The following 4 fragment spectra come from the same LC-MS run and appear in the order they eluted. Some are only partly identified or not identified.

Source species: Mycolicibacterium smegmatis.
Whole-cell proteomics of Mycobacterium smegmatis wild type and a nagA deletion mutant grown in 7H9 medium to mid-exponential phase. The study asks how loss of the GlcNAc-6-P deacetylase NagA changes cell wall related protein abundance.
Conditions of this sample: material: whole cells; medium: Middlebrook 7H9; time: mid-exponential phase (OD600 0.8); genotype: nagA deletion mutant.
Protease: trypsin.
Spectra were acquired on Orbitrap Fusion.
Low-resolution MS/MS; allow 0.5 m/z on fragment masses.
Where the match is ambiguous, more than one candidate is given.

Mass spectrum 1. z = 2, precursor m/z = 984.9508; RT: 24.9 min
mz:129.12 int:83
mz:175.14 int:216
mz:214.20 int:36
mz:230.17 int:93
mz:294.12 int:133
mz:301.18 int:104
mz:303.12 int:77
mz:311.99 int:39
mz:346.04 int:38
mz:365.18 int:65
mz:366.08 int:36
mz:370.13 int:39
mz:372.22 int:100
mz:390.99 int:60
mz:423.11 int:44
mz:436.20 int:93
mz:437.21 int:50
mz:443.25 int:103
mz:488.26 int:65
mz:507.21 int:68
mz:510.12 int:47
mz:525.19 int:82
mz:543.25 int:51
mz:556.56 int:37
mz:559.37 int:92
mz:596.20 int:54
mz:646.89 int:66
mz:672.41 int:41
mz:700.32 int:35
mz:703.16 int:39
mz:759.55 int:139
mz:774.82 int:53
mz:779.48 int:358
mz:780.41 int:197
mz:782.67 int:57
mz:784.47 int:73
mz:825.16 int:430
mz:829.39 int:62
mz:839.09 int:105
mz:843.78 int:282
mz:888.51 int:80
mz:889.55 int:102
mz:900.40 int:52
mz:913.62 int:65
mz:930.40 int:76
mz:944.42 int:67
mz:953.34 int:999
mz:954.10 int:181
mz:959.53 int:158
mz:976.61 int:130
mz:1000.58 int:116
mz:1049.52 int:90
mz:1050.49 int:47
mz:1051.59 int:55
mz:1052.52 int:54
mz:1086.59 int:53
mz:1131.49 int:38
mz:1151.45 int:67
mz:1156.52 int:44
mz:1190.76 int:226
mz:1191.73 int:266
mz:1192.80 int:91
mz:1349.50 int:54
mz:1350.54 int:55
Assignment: unidentified

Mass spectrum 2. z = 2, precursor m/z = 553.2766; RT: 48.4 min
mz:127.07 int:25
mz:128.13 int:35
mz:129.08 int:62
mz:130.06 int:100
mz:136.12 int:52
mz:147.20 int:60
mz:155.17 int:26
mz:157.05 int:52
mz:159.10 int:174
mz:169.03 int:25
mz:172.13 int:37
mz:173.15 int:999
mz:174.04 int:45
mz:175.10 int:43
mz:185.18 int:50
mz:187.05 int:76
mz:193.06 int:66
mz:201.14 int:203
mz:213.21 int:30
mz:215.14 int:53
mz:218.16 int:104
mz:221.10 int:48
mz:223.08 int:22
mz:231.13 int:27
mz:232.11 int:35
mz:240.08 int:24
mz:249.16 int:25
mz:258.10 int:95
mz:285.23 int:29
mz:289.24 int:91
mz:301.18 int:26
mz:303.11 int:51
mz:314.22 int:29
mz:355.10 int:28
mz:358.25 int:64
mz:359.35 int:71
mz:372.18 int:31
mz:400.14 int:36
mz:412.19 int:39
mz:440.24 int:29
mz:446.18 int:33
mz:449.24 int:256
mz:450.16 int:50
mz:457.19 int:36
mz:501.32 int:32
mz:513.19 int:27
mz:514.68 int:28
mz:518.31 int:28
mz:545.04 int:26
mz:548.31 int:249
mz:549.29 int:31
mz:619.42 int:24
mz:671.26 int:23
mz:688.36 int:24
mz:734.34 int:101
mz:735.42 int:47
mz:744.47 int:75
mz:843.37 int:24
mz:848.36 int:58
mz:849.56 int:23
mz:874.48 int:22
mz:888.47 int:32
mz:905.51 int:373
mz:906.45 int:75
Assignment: no confident match

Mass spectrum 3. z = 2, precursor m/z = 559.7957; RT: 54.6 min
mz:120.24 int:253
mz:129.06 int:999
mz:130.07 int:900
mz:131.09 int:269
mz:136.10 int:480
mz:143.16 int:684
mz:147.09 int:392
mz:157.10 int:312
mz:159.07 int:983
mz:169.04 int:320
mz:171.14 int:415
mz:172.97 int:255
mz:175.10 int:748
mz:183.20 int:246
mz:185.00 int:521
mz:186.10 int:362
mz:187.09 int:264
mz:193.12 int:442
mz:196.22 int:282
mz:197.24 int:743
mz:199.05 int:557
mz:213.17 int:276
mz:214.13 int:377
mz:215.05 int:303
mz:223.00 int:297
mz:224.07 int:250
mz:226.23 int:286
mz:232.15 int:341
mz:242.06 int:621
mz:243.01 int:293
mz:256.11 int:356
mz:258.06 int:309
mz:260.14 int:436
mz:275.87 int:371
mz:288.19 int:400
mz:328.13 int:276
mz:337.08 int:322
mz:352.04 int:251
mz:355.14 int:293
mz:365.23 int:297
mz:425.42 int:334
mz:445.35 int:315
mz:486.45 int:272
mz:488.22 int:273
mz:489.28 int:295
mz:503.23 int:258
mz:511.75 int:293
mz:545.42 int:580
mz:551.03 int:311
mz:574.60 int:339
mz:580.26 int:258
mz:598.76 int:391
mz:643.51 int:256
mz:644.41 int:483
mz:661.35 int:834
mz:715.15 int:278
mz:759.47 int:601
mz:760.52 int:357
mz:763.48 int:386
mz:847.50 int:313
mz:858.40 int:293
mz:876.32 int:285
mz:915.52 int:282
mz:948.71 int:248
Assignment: QFAKVADDPK - 0.35; alternatively GLTWTIEGNK - 0.35; alternatively none of these - 0.30
More than one peptide fits the precursor and some of the fragments.
Peak labels (top candidate): y1 147.09, y5 545.42, y6 644.41, b5 574.60, y2-H2O 226.23, b8-NH3 858.40, parent-H2O(2+) 551.03, imm. F 120.24

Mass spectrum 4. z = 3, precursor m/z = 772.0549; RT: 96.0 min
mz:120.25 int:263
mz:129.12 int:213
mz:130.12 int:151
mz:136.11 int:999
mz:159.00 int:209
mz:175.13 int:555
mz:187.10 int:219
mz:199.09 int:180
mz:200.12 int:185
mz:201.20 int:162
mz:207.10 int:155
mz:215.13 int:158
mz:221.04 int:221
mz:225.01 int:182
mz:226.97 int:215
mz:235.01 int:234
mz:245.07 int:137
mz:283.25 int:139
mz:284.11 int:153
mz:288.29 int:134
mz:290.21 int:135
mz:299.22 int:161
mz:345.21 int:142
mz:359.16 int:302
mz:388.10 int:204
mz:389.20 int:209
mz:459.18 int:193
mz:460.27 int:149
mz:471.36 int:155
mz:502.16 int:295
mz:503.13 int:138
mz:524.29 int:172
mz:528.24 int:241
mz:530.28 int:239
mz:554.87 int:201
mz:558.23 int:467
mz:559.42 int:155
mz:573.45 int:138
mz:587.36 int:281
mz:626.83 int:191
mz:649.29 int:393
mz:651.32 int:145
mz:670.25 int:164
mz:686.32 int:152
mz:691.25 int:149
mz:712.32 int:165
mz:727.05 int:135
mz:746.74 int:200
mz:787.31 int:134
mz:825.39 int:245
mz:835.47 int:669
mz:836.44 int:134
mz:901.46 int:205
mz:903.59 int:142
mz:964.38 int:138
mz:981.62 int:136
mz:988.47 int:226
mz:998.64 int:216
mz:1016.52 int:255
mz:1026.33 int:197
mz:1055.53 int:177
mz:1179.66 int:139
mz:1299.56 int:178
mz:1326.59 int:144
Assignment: SHYAVPGLYFYDNTVIDIAR - 0.99
Peak labels: y1 175.13, y3 359.16, y5 587.36, y6 686.32, y7 787.31, y8 901.46, y9 1016.52, y10 1179.66, y11 1326.59, b2 225.01, b3 388.10, b4 459.18, b5 558.23, b7 712.32, b8 825.39, b9 988.47, b2-H2O 207.10, a5 530.28, imm. Y 136.11, b5+i 559.42